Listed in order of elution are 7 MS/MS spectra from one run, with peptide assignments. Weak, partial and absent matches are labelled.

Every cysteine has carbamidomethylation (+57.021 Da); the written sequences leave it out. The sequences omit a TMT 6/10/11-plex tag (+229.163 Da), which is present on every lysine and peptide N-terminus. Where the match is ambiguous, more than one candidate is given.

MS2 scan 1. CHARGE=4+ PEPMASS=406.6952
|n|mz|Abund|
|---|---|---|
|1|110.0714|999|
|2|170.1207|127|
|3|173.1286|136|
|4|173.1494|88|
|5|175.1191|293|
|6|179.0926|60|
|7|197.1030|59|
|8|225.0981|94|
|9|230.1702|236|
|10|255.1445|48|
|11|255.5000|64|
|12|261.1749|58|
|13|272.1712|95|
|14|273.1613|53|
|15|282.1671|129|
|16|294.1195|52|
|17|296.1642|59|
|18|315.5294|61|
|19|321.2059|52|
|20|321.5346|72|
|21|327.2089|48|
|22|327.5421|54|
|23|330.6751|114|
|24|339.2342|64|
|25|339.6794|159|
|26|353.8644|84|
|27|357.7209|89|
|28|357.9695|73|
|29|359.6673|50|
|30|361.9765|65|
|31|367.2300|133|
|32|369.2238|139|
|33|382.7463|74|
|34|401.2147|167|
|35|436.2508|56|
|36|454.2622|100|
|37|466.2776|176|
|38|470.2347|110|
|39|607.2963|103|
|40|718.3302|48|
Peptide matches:
  HSHSIQHS[+79.9663]PER, confident, 98%
Residues the ladder does not order: I5-S8, P9-E10
Explained peaks: y1 (175.1191), y3 (401.2147), b1 (367.2300), b2 (454.2622), b3^2 (296.1642), b4^2 (339.6794), y4-H3PO4 (470.2347), y5-H3PO4 (607.2963), b2-H2O (436.2508), b4-H2O^2 (330.6751), a1 (339.2342), int. SH-CO (197.1030), int. SH (225.0981), imm. H (110.0714), intact tag (230.1702)

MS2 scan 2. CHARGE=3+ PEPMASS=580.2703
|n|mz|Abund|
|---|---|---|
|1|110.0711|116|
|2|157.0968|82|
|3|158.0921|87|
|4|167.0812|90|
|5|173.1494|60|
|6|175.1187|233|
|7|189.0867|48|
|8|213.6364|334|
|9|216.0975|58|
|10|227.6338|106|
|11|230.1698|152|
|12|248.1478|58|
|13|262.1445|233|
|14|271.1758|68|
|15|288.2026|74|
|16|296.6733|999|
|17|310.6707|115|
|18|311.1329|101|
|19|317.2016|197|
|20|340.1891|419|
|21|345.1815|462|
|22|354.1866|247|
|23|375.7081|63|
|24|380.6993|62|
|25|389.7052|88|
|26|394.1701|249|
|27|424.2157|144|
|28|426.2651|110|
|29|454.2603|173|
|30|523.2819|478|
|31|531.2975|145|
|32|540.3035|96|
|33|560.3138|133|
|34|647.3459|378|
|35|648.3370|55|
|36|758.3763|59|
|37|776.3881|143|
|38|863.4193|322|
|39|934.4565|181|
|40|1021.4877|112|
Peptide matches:
  SHSPS[+79.9663]ASQ[+0.9840]SGSQLR, tentative, 55%
  SHS[+79.9663]PSASQSGSQLR selected as M+1, doubtful, 35%
Explained peaks for the leading candidate: y1 (175.1187), y2 (288.2026), y5 (560.3138), y6 (647.3459), y7 (776.3881), y8 (863.4193), y9 (934.4565), b1 (317.2016), b2 (454.2603), b2^2 (227.6338), y1-NH3 (158.0921), y2-NH3 (271.1758), y7-H2O (758.3763), b3-H2O (523.2819), b3-H2O^2 (262.1445), b4-H2O^2 (310.6707), b5-H3PO4^2 (354.1866), b5-H2O^2 (394.1701), b6-H3PO4^2 (389.7052), a2 (426.2651), int. SQ (216.0975), imm. H (110.0711), intact tag (230.1698)

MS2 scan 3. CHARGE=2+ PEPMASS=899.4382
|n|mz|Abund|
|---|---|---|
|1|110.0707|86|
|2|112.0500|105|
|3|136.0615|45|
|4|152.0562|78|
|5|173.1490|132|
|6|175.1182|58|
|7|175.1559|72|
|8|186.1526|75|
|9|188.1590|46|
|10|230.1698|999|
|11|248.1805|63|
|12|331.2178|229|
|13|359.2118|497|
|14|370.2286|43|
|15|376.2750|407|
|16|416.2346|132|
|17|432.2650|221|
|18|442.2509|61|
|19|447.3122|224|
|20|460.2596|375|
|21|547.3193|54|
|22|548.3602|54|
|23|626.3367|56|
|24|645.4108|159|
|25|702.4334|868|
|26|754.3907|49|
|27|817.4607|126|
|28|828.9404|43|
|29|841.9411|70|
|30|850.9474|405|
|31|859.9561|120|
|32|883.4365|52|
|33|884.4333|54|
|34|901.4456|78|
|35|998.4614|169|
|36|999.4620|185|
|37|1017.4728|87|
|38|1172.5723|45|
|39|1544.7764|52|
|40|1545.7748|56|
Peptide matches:
  ETPS[+79.9663]QEN[+0.9840]GPTAK, fairly confident, 90%
Residues the ladder does not order: P3-E6
Explained peaks: y1 (376.2750), y2 (447.3122), y3 (548.3602), y4 (645.4108), y5 (702.4334), y6 (817.4607), b1 (359.2118), b2 (460.2596), b2-H2O (442.2509), b4-H3PO4 (626.3367), b5-H3PO4 (754.3907), b6-H3PO4 (883.4365), b7-H3PO4 (998.4614), a1 (331.2178), a2 (432.2650), intact tag (230.1698), b6-H3PO4 iso1 (884.4333), b7-H3PO4 iso1 (999.4620)

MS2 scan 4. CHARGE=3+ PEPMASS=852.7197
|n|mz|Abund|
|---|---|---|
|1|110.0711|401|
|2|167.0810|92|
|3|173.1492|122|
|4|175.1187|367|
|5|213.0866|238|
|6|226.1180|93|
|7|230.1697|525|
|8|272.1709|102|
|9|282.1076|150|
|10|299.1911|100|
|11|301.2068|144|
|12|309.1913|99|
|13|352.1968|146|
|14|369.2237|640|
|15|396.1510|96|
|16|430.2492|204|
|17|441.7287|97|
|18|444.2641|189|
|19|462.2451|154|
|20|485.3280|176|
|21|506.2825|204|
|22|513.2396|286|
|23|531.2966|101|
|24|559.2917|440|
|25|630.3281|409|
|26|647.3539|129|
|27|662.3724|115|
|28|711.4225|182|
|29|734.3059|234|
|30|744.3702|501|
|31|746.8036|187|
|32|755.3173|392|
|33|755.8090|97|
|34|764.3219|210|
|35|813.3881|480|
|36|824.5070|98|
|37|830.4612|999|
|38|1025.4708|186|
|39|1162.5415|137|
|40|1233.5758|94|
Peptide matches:
  AEEANS[+79.9663]PDVTAGCDPAGVHPPR, confident, 99%
Residues the ladder does not order: S6-T10, G12-D14, P15-A16, G17-V18
Explained peaks: y1 (175.1187), y2 (272.1709), y3 (369.2237), y4 (506.2825), y6 (662.3724), y8 (830.4612), y11 (1162.5415), y12 (1233.5758), b1 (301.2068), b2 (430.2492), b3 (559.2917), b4 (630.3281), b5 (744.3702), y3-NH3 (352.1968), b6-H3PO4 (813.3881), b8-H3PO4 (1025.4708), a3 (531.2966), int. PD (213.0866), int. PAG (226.1180), int. PAGVH (462.2451), imm. H (110.0711), intact tag (230.1697)

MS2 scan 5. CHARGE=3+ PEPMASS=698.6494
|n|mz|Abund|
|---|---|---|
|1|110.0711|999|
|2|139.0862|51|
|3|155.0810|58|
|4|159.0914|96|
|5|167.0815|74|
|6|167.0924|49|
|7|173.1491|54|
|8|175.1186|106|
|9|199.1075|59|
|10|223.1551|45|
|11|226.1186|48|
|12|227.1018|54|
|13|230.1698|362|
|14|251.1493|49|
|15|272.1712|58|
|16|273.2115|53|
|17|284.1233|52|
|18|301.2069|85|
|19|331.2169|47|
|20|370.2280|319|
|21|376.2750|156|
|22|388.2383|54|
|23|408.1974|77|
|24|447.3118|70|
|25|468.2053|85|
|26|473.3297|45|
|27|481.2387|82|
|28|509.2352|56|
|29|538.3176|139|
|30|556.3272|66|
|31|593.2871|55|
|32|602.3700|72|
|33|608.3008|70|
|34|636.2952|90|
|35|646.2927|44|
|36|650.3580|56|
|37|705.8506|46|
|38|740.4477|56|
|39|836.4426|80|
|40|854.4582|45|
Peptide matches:
  AS[+79.9663]PAPGSGHPEGPGAHLDM, fairly confident, 85%
Residues the ladder does not order: P3-A4, P5-M19
Explained peaks: b1 (301.2069), b2 (468.2053), b4 (636.2952), b2-H3PO4 (370.2280), b4-H3PO4 (538.3176), b8-H3PO4 (836.4426), b14-H3PO4^2 (705.8506), a1 (273.2115), a4 (608.3008), int. PG (155.0810), int. PE-CO (199.1075), int. HL-CO (223.1551), int. APG (226.1186), int. PE (227.1018), int. HL (251.1493), int. PEG (284.1233), int. PEGPGA (509.2352), imm. H (110.0711), intact tag (230.1698)

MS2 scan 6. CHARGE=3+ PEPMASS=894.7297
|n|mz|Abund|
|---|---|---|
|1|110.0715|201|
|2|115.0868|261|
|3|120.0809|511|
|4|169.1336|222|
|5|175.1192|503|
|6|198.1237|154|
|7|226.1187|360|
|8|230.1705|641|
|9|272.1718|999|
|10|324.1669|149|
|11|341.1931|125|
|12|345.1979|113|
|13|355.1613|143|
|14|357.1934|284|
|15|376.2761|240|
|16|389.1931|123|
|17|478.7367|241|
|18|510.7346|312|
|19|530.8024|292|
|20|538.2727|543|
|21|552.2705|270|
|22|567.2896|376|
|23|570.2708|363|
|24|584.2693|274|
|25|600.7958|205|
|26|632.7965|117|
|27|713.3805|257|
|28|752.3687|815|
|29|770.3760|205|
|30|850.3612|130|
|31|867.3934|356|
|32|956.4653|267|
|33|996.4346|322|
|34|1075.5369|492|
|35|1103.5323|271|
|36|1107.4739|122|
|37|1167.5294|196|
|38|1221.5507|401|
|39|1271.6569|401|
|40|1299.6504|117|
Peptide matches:
  RM[+15.9949]EDEGGFPVPQEN[+0.9840]GQPES[+79.9663]PR, fairly confident, 90%
Residues the ladder does not order: R1-D4, E5-G7, V10-S19
Explained peaks: y1 (175.1192), y2 (272.1718), b4^2 (389.1931), b7^2 (510.7346), b8 (1167.5294), b8^2 (584.2693), b9^2 (632.7965), y3-H3PO4 (341.1931), y5-H3PO4 (567.2896), y7-H3PO4 (752.3687), y8-H3PO4 (867.3934), y9-H3PO4 (996.4346), y11-H3PO4 (1221.5507), b4-CH4SO (713.3805), b7-CH4SO (956.4653), b8-CH4SO (1103.5323), b10-CH4SO (1299.6504), int. PQ-CO (198.1237), int. PQ (226.1187), int. PQE (355.1613), imm. F (120.0809), intact tag (230.1705)

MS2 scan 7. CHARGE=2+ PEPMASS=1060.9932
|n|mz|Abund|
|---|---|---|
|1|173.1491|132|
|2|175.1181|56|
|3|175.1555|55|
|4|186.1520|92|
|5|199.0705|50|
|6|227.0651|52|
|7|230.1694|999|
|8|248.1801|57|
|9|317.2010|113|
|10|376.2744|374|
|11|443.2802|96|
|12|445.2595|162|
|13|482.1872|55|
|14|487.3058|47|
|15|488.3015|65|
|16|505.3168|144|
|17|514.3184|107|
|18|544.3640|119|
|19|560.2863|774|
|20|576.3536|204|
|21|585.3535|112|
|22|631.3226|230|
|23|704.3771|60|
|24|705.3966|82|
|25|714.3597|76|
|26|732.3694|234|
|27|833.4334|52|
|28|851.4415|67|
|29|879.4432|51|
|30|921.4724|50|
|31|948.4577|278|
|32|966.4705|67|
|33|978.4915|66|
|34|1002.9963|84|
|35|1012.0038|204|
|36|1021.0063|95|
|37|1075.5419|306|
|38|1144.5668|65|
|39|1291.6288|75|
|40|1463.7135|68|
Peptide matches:
  SQDATFSPGS[+79.9663]EQ[+0.9840]AEK, fairly confident, 90%
Residues the ladder does not order: P8-E11
Explained peaks: y1 (376.2744), y2 (505.3168), y3 (576.3536), y4 (705.3966), b1 (317.2010), b2 (445.2595), b3 (560.2863), b4 (631.3226), b5 (732.3694), b6 (879.4432), b7 (966.4705), y2-H2O (487.3058), y9-H3PO4 (1144.5668), y10-H3PO4 (1291.6288), y12-H3PO4 (1463.7135), b5-H2O (714.3597), b7-H2O (948.4577), a5 (704.3771), a6 (851.4415), prec-H3PO4^2 (1012.0038), intact tag (230.1694)

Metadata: Sample from Homo sapiens. Sample conditions: strain: HuCCT1; material: biliary tract cancer cells; extract: IMAC phosphopeptide enrichment. Protease for the digest: trypsin. Recorded on Q Exactive.